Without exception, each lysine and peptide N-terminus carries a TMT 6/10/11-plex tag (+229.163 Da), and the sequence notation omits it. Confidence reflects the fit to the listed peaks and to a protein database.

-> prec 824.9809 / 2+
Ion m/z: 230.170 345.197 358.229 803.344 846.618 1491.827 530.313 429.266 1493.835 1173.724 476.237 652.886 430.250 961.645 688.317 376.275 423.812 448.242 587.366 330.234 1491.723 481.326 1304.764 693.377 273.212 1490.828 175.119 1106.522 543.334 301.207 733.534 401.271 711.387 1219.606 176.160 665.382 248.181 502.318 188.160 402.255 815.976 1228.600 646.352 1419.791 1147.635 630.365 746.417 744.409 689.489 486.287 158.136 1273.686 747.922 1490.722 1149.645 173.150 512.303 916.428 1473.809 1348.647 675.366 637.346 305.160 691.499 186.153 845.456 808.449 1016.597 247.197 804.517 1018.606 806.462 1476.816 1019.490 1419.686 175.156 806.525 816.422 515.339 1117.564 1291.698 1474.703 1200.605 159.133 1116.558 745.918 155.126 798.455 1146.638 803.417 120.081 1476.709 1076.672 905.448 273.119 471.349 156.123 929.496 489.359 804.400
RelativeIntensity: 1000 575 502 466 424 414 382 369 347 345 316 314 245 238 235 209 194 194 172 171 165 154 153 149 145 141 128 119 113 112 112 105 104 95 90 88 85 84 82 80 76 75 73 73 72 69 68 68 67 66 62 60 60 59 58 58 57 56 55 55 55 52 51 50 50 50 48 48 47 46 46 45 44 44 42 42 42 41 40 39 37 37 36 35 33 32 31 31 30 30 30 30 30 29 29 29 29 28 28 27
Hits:
1. DMPDDLKK	99%
Formula: C64[13C]12H128N13[15N]3O21S
Monoisotopic mass: 1647.9474 Da
Precursor error: -0.1 ppm
Bonds covered: 7 of 7
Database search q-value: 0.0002
Source protein: Sodium/potassium-transporting ATPase subunit beta-1 (nrv1, Q24046)
Location: 201-208
Precursor neutral mass: 1647.947 Da
Order taken from the database: none
Annotated peaks:
m/z 230.170: whole tag
m/z 345.197: b1
m/z 376.275: y1
m/z 448.242: a2
m/z 476.237: b2
m/z 481.326: y4(2+)
m/z 587.366: y6(2+)
m/z 637.346: b7(2+)
m/z 652.886: y7(2+)
m/z 688.317: b4
m/z 733.534: y2
m/z 798.455: int PDDLK
m/z 803.344: b5
m/z 815.976: prec-H2O(2+)
m/z 846.618: y3
m/z 916.428: b6
m/z 961.645: y4
m/z 1076.672: y5
m/z 1173.724: y6
m/z 1273.686: b7
m/z 1304.764: y7

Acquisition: The biological material was derived from Drosophila melanogaster. Conditions of this sample: run type: fraction series; strain: w1118; material: thorax (skeletal muscle), male; mixed conditions: age 1 week and 8 weeks; fraction: 12. The proteins had been digested by trypsin. Fragmentation: HCD; instrument: Orbitrap Fusion.